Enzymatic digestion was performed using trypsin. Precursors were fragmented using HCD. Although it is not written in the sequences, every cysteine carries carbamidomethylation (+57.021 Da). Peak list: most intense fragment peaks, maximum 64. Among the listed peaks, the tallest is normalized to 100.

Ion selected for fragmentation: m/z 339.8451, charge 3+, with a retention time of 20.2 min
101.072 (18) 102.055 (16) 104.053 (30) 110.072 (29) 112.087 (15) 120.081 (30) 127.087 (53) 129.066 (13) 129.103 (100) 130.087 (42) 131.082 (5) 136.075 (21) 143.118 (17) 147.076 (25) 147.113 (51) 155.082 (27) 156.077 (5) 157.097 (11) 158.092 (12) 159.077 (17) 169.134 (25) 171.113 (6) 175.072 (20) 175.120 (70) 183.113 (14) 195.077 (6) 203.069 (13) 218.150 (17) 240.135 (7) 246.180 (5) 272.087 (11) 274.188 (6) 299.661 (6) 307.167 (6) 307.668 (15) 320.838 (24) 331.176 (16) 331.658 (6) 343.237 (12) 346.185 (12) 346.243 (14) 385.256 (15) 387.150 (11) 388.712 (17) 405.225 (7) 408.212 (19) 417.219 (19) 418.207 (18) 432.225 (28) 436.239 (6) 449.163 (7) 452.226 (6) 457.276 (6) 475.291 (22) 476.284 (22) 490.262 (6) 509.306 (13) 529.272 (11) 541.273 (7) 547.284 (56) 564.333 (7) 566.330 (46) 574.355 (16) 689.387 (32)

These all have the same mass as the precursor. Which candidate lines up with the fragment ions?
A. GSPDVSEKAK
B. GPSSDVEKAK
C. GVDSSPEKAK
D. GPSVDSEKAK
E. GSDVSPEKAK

Choice B, GPSSDVEKAK.

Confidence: almost certain, 99%
Fragment ions:
102.055,imm. E
127.087,a2
129.103,y1-H2O
130.087,y1-NH3
147.113,y1
155.082,b2
218.150,y2
320.838,y9^3+
346.243,y3
387.150,internal-PSSD
388.712,y7^2+
432.225,y8^2+
457.276,y4-H2O
475.291,y4
574.355,y5
689.387,y6